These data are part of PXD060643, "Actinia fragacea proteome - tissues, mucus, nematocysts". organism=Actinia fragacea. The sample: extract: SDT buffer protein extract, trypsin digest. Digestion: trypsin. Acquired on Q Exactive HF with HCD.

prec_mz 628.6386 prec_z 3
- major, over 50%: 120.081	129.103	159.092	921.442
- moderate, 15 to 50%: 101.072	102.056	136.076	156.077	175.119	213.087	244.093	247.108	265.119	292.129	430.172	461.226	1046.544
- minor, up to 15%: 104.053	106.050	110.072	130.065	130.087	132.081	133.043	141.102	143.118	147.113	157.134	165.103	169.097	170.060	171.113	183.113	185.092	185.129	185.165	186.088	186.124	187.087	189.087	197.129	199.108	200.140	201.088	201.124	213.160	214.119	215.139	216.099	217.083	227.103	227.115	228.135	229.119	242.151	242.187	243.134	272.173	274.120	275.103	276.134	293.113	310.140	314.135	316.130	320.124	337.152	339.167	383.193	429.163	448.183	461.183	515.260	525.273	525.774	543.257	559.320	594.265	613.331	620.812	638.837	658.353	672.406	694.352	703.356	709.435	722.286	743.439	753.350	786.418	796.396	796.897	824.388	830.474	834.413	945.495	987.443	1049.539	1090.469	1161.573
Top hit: EYWENLKPASGRPYSS - high, 99%
Molecular formula: C85H122N22O27
Mass error: +4.8 ppm
Explained intensity: 36%
Peptide ends: one end was not made by the enzyme
Order taken from the database: E1-Y2, S10-S15
Matched peaks: 921.442 (y9), 159.092 (W immonium), 136.076 (Y immonium), 265.119 (a2), 102.056 (a1), 430.172 (internal WEN), 461.226 (y9 2+), 824.388 (y8), 753.350 (y7), 293.113 (b2), 796.897 (y14 2+ isotope), 703.356 (y13 2+), 796.396 (y14 2+), 461.183 (b3-H2O), 694.352 (y13-H2O 2+), 216.099 (internal ASG), 525.774 (y10 2+ isotope), 1049.539 (y10), 275.103 (b2-H2O), 525.273 (y10 2+), 106.050 (y1), 638.837 (y12 2+), 722.286 (b5), 543.257 (internal WENL)